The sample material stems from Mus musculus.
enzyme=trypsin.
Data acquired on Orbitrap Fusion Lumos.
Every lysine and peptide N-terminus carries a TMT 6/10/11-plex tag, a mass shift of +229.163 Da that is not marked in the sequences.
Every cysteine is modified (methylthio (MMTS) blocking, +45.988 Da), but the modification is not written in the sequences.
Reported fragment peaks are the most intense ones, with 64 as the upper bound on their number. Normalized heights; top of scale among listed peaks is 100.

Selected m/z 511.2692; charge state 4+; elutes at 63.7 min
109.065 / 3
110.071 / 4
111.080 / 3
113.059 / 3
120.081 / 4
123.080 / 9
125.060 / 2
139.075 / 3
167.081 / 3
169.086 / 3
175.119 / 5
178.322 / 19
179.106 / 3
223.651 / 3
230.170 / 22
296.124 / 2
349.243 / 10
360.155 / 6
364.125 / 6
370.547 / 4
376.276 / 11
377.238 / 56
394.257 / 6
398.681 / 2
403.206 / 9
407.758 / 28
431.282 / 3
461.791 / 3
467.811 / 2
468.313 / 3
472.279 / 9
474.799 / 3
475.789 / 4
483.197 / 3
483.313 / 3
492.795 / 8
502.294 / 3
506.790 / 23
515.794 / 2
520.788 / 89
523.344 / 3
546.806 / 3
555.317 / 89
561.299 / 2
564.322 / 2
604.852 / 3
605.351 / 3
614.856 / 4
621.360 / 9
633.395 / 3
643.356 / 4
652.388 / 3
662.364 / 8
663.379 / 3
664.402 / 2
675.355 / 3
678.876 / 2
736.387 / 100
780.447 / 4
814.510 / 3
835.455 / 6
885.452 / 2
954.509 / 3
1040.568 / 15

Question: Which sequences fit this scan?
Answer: FPFDVPS(ph)EPKNAR, firm, 99%

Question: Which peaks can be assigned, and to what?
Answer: 736.387 = b4; 555.317 = y8-H3PO4 2+; 377.238 = b1; 407.758 = y5 2+; 506.790 = y7-H3PO4 2+; 230.170 = cleaved tag; 349.243 = a1; 621.360 = b3; 403.206 = y8 3+; 472.279 = y6 2+; 662.364 = y10-H3PO4 2+; 835.455 = b5; 360.155 = int(PFD); 364.125 = int(VPS(ph)); 175.119 = y1; 120.081 = immonium F; 814.510 = y5; 605.351 = y9-H3PO4 2+ M+1; 604.852 = y9-H3PO4 2+

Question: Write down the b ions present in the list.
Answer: b1, b3, b4 and b5.

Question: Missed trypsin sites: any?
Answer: 1 missed: after K10.

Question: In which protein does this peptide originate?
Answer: Titin (Ttn, A2ASS6), residues 20876 to 20888.